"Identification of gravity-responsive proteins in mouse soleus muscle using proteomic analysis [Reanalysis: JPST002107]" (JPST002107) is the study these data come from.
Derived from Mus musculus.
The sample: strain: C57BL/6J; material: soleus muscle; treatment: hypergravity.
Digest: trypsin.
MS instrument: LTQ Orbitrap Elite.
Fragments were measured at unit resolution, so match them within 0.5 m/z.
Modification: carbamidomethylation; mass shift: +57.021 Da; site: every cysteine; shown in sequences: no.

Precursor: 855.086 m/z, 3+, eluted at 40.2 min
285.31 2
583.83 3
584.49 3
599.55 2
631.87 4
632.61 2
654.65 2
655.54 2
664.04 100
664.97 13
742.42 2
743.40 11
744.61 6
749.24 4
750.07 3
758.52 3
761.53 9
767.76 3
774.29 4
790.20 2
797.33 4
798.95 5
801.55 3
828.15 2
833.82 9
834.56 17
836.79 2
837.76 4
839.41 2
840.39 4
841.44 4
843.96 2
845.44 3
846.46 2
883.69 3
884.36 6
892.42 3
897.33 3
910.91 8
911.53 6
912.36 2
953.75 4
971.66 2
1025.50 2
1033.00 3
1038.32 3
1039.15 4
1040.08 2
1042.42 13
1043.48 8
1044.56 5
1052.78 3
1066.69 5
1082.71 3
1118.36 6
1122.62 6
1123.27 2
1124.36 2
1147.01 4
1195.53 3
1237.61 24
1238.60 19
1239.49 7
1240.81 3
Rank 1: GSTGPAGIRGPNGDAGRP(+15.99)GEP(+15.99)GLMGPR (toss-up); alternatively GSTGPAGIRGPNGDAGRP(+15.99)GEPGLM(+15.99)GPR (long shot)
Localization is not certain.
Assignments under the best match:
- y(13)++, 664.04
- y(7), 743.40
- b(17)++, 761.53
- b(20)++, 910.91
- y(10), 1042.42
- y(22)++, 1082.71
- b(13), 1122.62
- b(14), 1237.61